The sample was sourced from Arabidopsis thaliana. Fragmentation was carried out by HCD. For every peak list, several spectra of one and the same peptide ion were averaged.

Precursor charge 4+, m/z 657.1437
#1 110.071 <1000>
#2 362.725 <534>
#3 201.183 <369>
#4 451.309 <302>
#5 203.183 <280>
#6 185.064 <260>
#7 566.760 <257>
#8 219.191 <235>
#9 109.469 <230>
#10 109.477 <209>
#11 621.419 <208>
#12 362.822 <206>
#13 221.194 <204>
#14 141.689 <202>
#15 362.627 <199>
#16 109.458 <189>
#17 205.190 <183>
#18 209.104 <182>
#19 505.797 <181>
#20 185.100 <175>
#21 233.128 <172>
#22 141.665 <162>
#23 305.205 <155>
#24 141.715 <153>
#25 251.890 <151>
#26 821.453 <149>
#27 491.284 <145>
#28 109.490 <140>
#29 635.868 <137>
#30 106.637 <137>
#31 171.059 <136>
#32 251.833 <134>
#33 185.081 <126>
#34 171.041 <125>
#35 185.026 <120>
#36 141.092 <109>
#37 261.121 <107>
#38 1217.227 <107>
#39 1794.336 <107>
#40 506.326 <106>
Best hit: (itraq8)-WSK(itraq8)PYIEEIIHAVK(itraq8) - 0.90
PTMs: an iTRAQ 8-plex tag on the N-terminus, an iTRAQ 8-plex tag on K3 and an iTRAQ 8-plex tag on K14
Calculated monoisotopic mass: 2624.5458 Da
Explained intensity: 27%
Cleavages seen: 6 of 13
Protein match: Uroporphyrinogen decarboxylase 1, chloroplastic (HEME1, Q93ZB6)
Protein positions: 274-287
Protein's organism: Arabidopsis thaliana
Order not shown by the fragments: S2-K3, P4-Y5, I6-E8, I9-H11, A12-V13
Matched peaks:
ion	m/z
H immonium	110.071
whole tag	305.205
y1	451.309
b1	491.284
b3(2+)	505.797
y3	621.419
b5(2+)	635.868
b8(2+)	821.453